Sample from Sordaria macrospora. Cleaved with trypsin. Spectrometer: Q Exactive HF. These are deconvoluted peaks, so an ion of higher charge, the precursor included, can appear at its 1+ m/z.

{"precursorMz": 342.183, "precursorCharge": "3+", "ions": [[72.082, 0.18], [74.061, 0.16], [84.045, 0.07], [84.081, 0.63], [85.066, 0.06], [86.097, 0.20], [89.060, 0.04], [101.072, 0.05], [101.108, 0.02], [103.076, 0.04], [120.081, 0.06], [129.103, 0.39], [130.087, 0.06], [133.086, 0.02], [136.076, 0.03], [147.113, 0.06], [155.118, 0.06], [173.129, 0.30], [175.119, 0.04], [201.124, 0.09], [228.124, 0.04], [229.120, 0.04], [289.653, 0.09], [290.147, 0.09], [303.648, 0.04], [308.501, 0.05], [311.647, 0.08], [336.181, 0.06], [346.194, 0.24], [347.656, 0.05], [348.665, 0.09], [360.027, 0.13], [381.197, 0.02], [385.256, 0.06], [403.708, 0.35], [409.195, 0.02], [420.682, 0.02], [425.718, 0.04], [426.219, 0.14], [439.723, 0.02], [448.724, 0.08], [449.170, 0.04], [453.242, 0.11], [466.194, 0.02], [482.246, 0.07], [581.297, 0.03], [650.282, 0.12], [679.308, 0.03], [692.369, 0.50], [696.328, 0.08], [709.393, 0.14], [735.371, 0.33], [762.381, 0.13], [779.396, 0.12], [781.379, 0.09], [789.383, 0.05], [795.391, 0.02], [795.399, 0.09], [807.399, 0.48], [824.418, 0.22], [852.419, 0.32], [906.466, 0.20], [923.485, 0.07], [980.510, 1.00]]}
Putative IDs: {"TVDLLNIAK + a calcium ion in place of two protons (+37.947 Da) (site open)": 0.85}
Protein match: Pyruvate carboxylase (SMACR_05967, A0A8S8ZUM7) | Protein's organism: Sordaria macrospora
Ions assigned:
84.081 → immonium K-NH3
807.399 → b7
129.103 → y1-H2O
403.708 → y7-H2O(2+)
173.129 → a2
824.418 → y7
86.097 → immonium L/I
906.466 → y8-NH3
72.082 → immonium V
74.061 → y1(2+)
779.396 → a7
453.242 → y8-H2O(2+)
201.124 → b2
923.485 → y8
130.087 → y1-NH3
336.181 → parent-H2O(3+)
147.113 → y1
789.383 → b7-H2O
308.501 → y8(3+)
449.170 → b4-H2O
101.108 → immonium K